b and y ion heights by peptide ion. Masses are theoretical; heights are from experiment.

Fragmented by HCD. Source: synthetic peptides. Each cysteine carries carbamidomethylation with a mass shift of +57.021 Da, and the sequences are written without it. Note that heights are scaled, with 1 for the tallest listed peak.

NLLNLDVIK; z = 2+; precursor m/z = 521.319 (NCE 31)
<pre>
814.503:1.00 y(7)
228.134:0.73 b(2)
701.419:0.55 y(6)
341.218:0.26 b(3)
147.113:0.24 y(1)
260.197:0.18 y(2)
587.376:0.15 y(5)
474.292:0.13 y(4)
359.265:0.12 y(3)
683.372:0.04 b(6)
927.587:0.03 y(8)
455.261:0.02 b(4)
464.297:0.02 y(8)++
407.755:0.01 y(7)++
</pre>

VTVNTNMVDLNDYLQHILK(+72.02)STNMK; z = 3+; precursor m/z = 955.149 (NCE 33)
<pre>
201.123:1.00 b(2)
893.476:0.83 y(7)
580.276:0.75 y(5)
1003.007:0.74 y(16)++
780.392:0.60 y(6)
1052.541:0.58 y(17)++
1143.619:0.57 y(9)
1006.560:0.41 y(8)
1271.678:0.38 y(10)
392.196:0.34 y(3)
147.113:0.28 y(1)
1118.061:0.26 y(18)++
1225.606:0.25 y(20)++
1384.762:0.25 y(11)
493.244:0.23 y(4)
774.416:0.21 y(12)++
1662.852:0.21 y(13)
278.153:0.20 y(2)
1175.083:0.19 y(19)++
1776.895:0.18 y(14)
1547.825:0.18 y(12)
1282.628:0.18 y(21)++
414.235:0.17 b(4)
888.951:0.16 y(14)++
831.930:0.09 y(13)++
572.313:0.07 y(9)++
</pre>

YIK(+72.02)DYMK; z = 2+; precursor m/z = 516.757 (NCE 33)
<pre>
756.360:1.00 y(5)
869.444:0.29 y(6)
441.217:0.22 y(3)
556.244:0.19 y(4)
147.113:0.14 y(1)
278.153:0.10 y(2)
592.298:0.07 b(4)
435.225:0.06 y(6)++
277.155:0.06 b(2)
477.271:0.03 b(3)
378.683:0.02 y(5)++
755.361:0.01 b(5)
</pre>

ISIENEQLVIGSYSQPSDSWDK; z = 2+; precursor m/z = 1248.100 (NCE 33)
<pre>
834.363:1.00 y(7)
1356.570:0.51 y(12)
1469.654:0.30 y(13)
535.251:0.21 y(4)
1049.453:0.16 y(9)
1568.723:0.13 y(14)
814.394:0.11 b(7)
201.123:0.08 b(2)
1299.549:0.07 y(11)
262.140:0.07 y(2)
1212.517:0.06 y(10)
1026.547:0.06 b(9)
927.478:0.06 b(8)
147.113:0.06 y(1)
448.219:0.05 y(3)
650.278:0.04 y(5)
314.207:0.04 b(3)
1681.807:0.04 y(15)
443.250:0.04 b(4)
1196.652:0.04 b(11)
737.310:0.03 y(6)
</pre>

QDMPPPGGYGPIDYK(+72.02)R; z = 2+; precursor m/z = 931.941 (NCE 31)
<pre>
696.351:1.00 y(12)++
744.878:0.72 y(13)++
244.093:0.36 b(2)
1294.643:0.31 y(11)
175.119:0.23 y(1)
538.298:0.22 y(3)
1391.695:0.18 y(12)
920.484:0.17 y(7)
647.825:0.13 y(11)++
375.133:0.12 b(3)
1488.748:0.12 y(13)
653.325:0.09 y(4)
1140.568:0.08 y(9)
472.186:0.08 b(4)
1197.590:0.07 y(10)
1083.547:0.07 y(8)
863.462:0.05 y(6)
810.398:0.04 y(14)++
375.235:0.04 y(2)
599.299:0.01 y(10)++
570.788:0.01 y(9)++
766.409:0.01 y(5)
943.398:0.01 b(9)
</pre>

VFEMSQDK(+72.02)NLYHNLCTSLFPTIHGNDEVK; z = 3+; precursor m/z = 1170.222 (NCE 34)
<pre>
1109.559:1.00 y(10)
247.144:0.63 b(2)
798.374:0.52 y(7)
376.187:0.46 b(3)
661.315:0.34 y(6)
1256.627:0.27 y(11)
555.283:0.13 y(10)++
147.113:0.11 y(1)
1012.506:0.08 y(9)
911.458:0.08 y(8)
246.181:0.08 y(2)
1456.743:0.06 y(13)
628.817:0.06 y(11)++
604.294:0.06 y(5)
1369.711:0.05 y(12)
1557.791:0.05 y(14)
507.227:0.03 b(4)
375.224:0.03 y(3)
</pre>

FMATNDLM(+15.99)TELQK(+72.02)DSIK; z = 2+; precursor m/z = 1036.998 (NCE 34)
<pre>
279.116:1.00 b(2)
1133.605:0.82 y(9)
1032.557:0.70 y(8)
790.430:0.65 y(6)
1280.640:0.61 y(10)
147.113:0.53 y(1)
903.515:0.50 y(7)
350.153:0.48 b(3)
347.229:0.43 y(3)
662.372:0.40 y(5)
462.256:0.33 y(4)
451.201:0.25 b(4)
</pre>

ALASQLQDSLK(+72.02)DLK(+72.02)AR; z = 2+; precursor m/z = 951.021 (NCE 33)
<pre>
1317.701:1.00 y(10)
1189.642:0.93 y(9)
1074.615:0.79 y(8)
1430.785:0.67 y(11)
185.128:0.57 b(2)
874.499:0.53 y(6)
559.356:0.50 y(4)
674.383:0.49 y(5)
246.156:0.34 y(2)
175.119:0.33 y(1)
446.272:0.28 y(3)
256.166:0.28 b(3)
987.583:0.25 y(7)
471.256:0.21 b(5)
343.198:0.13 b(4)
1645.875:0.11 y(13)
1558.844:0.09 y(12)
584.340:0.09 b(6)
1716.913:0.05 y(14)
1027.542:0.04 b(10)
</pre>

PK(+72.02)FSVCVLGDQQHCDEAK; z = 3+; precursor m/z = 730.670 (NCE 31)
<pre>
1175.577:1.00 b(10)
298.176:0.90 b(2)
218.150:0.34 y(2)
445.245:0.27 b(3)
147.113:0.27 y(1)
700.317:0.21 y(12)++
1187.475:0.17 y(10)
532.277:0.16 b(4)
631.345:0.16 b(5)
588.292:0.13 b(10)++
530.778:0.12 b(9)++
1060.550:0.11 b(9)
347.193:0.10 y(3)
594.241:0.08 y(10)++
462.219:0.05 y(4)
946.917:0.04 y(16)++
</pre>

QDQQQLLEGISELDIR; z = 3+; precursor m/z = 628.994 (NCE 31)
<pre>
288.203:1.00 y(2)
732.389:0.80 y(6)
628.269:0.40 b(5)
741.353:0.33 b(6)
902.494:0.27 y(8)
516.314:0.26 y(4)
645.357:0.23 y(5)
175.119:0.20 y(1)
500.210:0.19 b(4)
372.151:0.14 b(3)
1031.537:0.14 y(9)
403.230:0.11 y(3)
845.473:0.11 y(7)
244.093:0.07 b(2)
854.437:0.05 b(7)
366.698:0.02 y(6)++
323.182:0.01 y(5)++
1040.501:0.01 b(9)
1144.621:0.01 y(10)
572.814:0.01 y(10)++
983.479:0.01 b(8)
451.751:0.01 y(8)++
</pre>

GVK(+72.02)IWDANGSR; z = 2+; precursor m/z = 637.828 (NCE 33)
<pre>
805.359:1.00 y(7)
918.443:0.64 y(8)
357.213:0.61 b(3)
504.252:0.33 y(5)
619.279:0.25 y(6)
1118.559:0.16 y(9)
175.119:0.10 y(1)
157.097:0.07 b(2)
433.215:0.04 y(4)
319.172:0.03 y(3)
470.297:0.03 b(4)
262.151:0.02 y(2)
656.377:0.01 b(5)
559.783:0.01 y(9)++
</pre>

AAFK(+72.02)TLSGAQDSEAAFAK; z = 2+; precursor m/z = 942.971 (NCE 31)
<pre>
1181.543:1.00 y(12)
1094.511:0.76 y(11)
1395.675:0.66 y(14)
1294.627:0.49 y(13)
365.218:0.42 y(3)
290.150:0.35 b(3)
218.150:0.32 y(2)
723.367:0.30 y(7)
147.113:0.30 y(1)
966.453:0.30 y(9)
490.266:0.29 b(4)
436.255:0.29 y(4)
507.293:0.29 y(5)
1037.490:0.23 y(10)
838.394:0.19 y(8)
591.314:0.12 b(5)
907.452:0.09 y(17)++
143.081:0.09 b(2)
704.398:0.08 b(6)
798.399:0.06 y(15)++
1378.649:0.06 b(13)
725.346:0.05 b(14)++
636.335:0.04 y(6)
791.430:0.03 b(7)
519.249:0.03 y(10)++
1449.686:0.03 b(14)
919.488:0.03 b(9)
1595.791:0.02 y(15)
1520.723:0.02 b(15)
1047.547:0.02 b(10)
834.399:0.02 b(16)++
625.307:0.01 b(12)++
591.275:0.01 y(12)++
1162.574:0.01 b(11)
</pre>

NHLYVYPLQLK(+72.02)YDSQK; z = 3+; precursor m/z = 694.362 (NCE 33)
<pre>
790.388:1.00 b(6)
627.325:0.72 b(5)
903.957:0.50 b(14)++
640.294:0.45 y(5)
147.113:0.45 y(1)
953.494:0.43 y(7)
840.410:0.40 y(6)
365.193:0.35 b(3)
541.280:0.32 y(8)++
252.109:0.32 b(2)
528.257:0.29 b(4)
1081.552:0.25 y(8)
362.203:0.24 y(3)
181.605:0.21 y(3)++
477.230:0.15 y(4)
239.119:0.15 y(4)++
1128.584:0.12 b(9)
860.441:0.09 b(13)++
1194.636:0.09 y(9)
1291.689:0.09 y(10)
444.224:0.08 b(7)++
395.698:0.07 b(6)++
275.171:0.06 y(2)
1000.525:0.06 b(8)
</pre>